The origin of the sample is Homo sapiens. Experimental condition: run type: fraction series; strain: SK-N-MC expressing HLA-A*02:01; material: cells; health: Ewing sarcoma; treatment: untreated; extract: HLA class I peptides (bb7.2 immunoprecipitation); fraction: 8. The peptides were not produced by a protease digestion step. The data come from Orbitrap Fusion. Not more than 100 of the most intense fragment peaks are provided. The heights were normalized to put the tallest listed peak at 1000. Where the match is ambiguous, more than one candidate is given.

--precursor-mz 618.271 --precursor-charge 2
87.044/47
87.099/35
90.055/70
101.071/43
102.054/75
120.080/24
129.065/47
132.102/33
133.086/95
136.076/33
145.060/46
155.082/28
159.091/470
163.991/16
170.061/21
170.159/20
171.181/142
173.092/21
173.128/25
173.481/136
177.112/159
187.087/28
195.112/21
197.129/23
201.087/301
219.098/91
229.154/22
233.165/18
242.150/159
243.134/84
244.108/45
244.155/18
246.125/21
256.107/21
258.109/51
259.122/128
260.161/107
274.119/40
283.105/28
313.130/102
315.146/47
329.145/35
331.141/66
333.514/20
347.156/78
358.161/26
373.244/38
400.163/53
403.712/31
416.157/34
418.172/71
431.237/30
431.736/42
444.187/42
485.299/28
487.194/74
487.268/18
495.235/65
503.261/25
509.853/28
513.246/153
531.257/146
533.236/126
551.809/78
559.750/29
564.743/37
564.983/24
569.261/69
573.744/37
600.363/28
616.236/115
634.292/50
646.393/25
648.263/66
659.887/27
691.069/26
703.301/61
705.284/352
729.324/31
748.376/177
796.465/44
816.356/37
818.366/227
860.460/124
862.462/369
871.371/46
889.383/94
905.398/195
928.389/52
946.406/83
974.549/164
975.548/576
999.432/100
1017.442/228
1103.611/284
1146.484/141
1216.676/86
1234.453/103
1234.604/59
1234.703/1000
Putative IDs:
  GSWSLGDWGAEA - secure, 99%
Mods: none
Chemical formula: C55H74N14O19
Theoretical neutral mass: 1234.5255 Da
Intensity explained: 40%
Protein: Metalloproteinase inhibitor 3 (TIMP3, P35625)
Location: 12-23
Residues the ladder does not order: G1-S2
Peak assignments:
  90.055 y1
  219.098 y2
  347.156 y4
  533.236 y5
  648.263 y6
  705.284 y7
  818.366 y8
  905.398 y9
  145.060 b2
  331.141 b3
  418.172 b4
  531.257 b5
  703.301 b7
  889.383 b8
  946.406 b9
  1017.442 b10
  1146.484 b11
  201.087 y2-H2O
  329.145 y4-H2O
  313.130 b3-H2O
  400.163 b4-H2O
  513.246 b5-H2O
  871.371 b8-H2O
  928.389 b9-H2O
  999.432 b10-H2O
  503.261 a5
  258.109 int(GAE)
  315.146 int(WGA)
  416.157 int(GDWG)
  444.187 int(WGAE)
  102.054 imm. E
  159.091 imm. W